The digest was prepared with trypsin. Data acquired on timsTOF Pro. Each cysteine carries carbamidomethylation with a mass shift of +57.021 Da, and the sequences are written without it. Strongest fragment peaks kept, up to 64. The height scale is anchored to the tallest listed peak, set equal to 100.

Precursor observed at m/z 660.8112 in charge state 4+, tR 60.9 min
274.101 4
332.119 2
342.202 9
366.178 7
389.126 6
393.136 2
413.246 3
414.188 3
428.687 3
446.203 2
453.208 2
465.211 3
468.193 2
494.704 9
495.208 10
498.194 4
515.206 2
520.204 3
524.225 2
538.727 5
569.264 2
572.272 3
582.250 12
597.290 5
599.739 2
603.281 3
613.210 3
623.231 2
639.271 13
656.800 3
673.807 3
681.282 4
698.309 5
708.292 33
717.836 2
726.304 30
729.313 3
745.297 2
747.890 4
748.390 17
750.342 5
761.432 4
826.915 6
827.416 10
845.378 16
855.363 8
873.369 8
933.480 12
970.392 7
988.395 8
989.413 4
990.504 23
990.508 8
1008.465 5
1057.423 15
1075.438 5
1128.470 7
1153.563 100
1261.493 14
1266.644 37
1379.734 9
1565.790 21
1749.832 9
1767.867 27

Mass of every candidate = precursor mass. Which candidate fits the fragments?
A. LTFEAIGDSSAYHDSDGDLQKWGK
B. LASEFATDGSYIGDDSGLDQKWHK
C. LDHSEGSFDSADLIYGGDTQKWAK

Choice C (LDHSEGSFDSADLIYGGDTQKWAK).

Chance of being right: 99%
Marked peaks: 274.101 (internal SEG) | 342.202 (internal DLI) | 366.178 (b3) | 453.208 (b4) | 494.704 (b9^2) | 495.208 (b9^2 iso1) | 582.250 (b5) | 639.271 (b6) | 698.309 (a7) | 708.292 (b7-H2O) | 726.304 (b7) | 747.890 (y13^2) | 761.432 (y6) | 826.915 (y15^2) | 827.416 (y15^2 iso1) | 845.378 (b16-H2O^2) | 855.363 (b8-H2O) | 873.369 (b8) | 933.480 (y8) | 970.392 (b9-H2O) | 988.395 (b9) | 990.504 (y9) | 1057.423 (b10-H2O) | 1075.438 (b10) | 1128.470 (b11-H2O) | 1153.563 (y10) | 1261.493 (b12) | 1266.644 (y11) | 1379.734 (y12) | 1565.790 (y14) | 1749.832 (y16-H2O) | 1767.867 (y16)